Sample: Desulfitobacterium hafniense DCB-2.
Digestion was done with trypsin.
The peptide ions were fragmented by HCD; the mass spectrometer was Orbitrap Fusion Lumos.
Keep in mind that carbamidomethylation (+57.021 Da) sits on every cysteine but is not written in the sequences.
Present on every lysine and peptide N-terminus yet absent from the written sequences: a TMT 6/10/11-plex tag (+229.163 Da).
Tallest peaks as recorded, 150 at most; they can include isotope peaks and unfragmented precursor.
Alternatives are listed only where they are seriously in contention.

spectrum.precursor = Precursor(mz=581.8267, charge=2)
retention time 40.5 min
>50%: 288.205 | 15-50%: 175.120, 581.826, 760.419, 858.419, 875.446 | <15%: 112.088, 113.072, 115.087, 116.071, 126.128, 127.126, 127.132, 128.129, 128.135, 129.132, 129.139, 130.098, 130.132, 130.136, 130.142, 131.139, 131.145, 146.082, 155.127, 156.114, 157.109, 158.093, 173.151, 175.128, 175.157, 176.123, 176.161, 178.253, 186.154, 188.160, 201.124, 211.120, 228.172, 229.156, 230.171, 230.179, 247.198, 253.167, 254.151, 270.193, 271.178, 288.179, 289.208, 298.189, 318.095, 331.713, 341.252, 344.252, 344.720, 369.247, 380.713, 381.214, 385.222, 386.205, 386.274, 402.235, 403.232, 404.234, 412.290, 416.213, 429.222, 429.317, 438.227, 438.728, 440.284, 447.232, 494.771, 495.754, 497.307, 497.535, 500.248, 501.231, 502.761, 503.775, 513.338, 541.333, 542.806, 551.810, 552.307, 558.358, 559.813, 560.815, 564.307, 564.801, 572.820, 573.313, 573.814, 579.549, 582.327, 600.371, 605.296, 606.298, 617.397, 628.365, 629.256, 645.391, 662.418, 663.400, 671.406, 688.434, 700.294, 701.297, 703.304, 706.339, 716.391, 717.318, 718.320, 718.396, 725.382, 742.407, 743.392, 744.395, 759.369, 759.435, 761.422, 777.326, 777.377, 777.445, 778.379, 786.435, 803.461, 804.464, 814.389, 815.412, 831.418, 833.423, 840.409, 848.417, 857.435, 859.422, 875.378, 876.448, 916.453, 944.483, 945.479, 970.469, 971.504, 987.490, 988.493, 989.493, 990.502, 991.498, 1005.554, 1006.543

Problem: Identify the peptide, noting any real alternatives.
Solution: RATSDDLR
Certainty: 99%

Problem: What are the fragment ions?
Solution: y1 (175.120), y2 (288.205), y3 (403.232), y5 (605.296), y6 (706.339), y7 (777.377), b1 (386.274), b3 (558.358), b4 (645.391), b5 (760.419), b5^2 (380.713), b6 (875.446), b6^2 (438.227), b7^2 (494.771), y1-18 (157.109), y1-17 (158.093), y2-18 (270.193), y2-17 (271.178), y3-18 (385.222), y3-17 (386.205), y4-18 (500.248), y4-17 (501.231), y7-18 (759.369), b2-17 (440.284), b3-17 (541.333), b4-17 (628.365), b5-18 (742.407), b5-17 (743.392), b6-18 (857.435), b6-17 (858.419), b6-18^2 (429.222), b7-17 (971.504), a2 (429.317), a4 (617.397), parent-18^2 (572.820), parent-17^2 (573.313), parent^2 (581.826), int(SDD) (318.095), imm(R-17) (112.088), intact tag (230.171), reporter ion (126.128), reporter ion (127.126), reporter ion (127.132), reporter ion (128.129), reporter ion (128.135), reporter ion (129.132), reporter ion (129.139), reporter ion (130.132), reporter ion (130.136), reporter ion (130.142), reporter ion (131.139), reporter ion (131.145), y1 M+1 (176.123), y2 M+1 (289.208), b5^2 M+1 (381.214), y3 M+1 (404.234), b6^2 M+1 (438.728), parent-17^2 M+1 (573.814), parent^2 M+1 (582.327), b5-17 M+1 (744.395), b5 M+1 (761.422), y7 M+1 (778.379), b6-17 M+1 (859.422), b6 M+1 (876.448)

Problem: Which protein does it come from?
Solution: GntR domain protein (Dhaf_3405, B8FPJ1), residues 118 to 125.

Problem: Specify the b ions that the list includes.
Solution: b1, b3, b4, b5, b6 and b7.

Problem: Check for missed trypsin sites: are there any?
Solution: Yes; the enzyme missed 1, after R1.

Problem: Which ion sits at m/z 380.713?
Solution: m/z 380.713 = b5^2; the first 5 residues (RATSD), charge 2+.